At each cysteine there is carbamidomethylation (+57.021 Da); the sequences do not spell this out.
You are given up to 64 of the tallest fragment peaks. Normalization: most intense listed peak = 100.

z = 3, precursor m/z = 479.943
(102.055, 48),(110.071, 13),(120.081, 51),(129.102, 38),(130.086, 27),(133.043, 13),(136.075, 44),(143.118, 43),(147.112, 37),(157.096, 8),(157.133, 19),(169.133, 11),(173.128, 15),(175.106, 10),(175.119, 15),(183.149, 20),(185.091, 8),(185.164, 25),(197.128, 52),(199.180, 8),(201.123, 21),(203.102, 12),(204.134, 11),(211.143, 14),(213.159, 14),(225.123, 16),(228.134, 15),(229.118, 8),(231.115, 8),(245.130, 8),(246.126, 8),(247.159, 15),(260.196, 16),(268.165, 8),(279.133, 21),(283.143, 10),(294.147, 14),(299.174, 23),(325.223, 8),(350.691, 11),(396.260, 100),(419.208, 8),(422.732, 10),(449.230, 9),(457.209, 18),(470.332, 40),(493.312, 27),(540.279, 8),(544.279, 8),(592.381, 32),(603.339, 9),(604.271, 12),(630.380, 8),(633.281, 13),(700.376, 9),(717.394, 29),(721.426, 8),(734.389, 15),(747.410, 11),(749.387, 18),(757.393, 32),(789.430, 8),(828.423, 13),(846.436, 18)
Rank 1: KPVAPVESCPILK (confidence 0.99)
Formula: C65H112N16O18S | Matched intensity: 40% | Cleavages seen: 8 of 12 | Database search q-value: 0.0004 | Taxon: Arabidopsis thaliana | Order taken from the database: K1-V3, S8-C9, P10-I11
Ion assignments:
(102.055, 48) "immonium E",(110.071, 13) "unknown",(120.081, 51) "unknown",(129.102, 38) "y1-H2O",(130.086, 27) "y1-NH3",(133.043, 13) "immonium C(cam)",(136.075, 44) "unknown",(143.118, 43) "unknown",(147.112, 37) "y1",(157.096, 8) "unknown",(157.133, 19) "unknown",(169.133, 11) "unknown",(173.128, 15) "unknown",(175.106, 10) "unknown",(175.119, 15) "unknown",(183.149, 20) "unknown",(185.091, 8) "unknown",(185.164, 25) "unknown",(197.128, 52) "unknown",(199.180, 8) "unknown",(201.123, 21) "unknown",(203.102, 12) "unknown",(204.134, 11) "unknown",(211.143, 14) "unknown",(213.159, 14) "unknown",(225.123, 16) "unknown",(228.134, 15) "unknown",(229.118, 8) "unknown",(231.115, 8) "unknown",(245.130, 8) "unknown",(246.126, 8) "unknown",(247.159, 15) "b5^2",(260.196, 16) "y2",(268.165, 8) "internal PVA",(279.133, 21) "unknown",(283.143, 10) "unknown",(294.147, 14) "unknown",(299.174, 23) "unknown",(325.223, 8) "b3",(350.691, 11) "y6-NH3^2",(396.260, 100) "b4",(419.208, 8) "unknown",(422.732, 10) "unknown",(449.230, 9) "unknown",(457.209, 18) "unknown",(470.332, 40) "y4",(493.312, 27) "b5",(540.279, 8) "unknown",(544.279, 8) "unknown",(592.381, 32) "b6",(603.339, 9) "unknown",(604.271, 12) "unknown",(630.380, 8) "unknown",(633.281, 13) "unknown",(700.376, 9) "unknown",(717.394, 29) "y6",(721.426, 8) "b7",(734.389, 15) "unknown",(747.410, 11) "unknown",(749.387, 18) "unknown",(757.393, 32) "unknown",(789.430, 8) "unknown",(828.423, 13) "y7-H2O",(846.436, 18) "y7"

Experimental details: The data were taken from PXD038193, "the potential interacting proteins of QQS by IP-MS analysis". Material from Arabidopsis thaliana was analysed. The sample: material: anthers; time: flower stage 12-15; genotype: QQS overexpression (35S:QQS-GFP); extract: anti-GFP immunoprecipitation. Digestion: trypsin. Instrument: LTQ; fragmentation: HCD.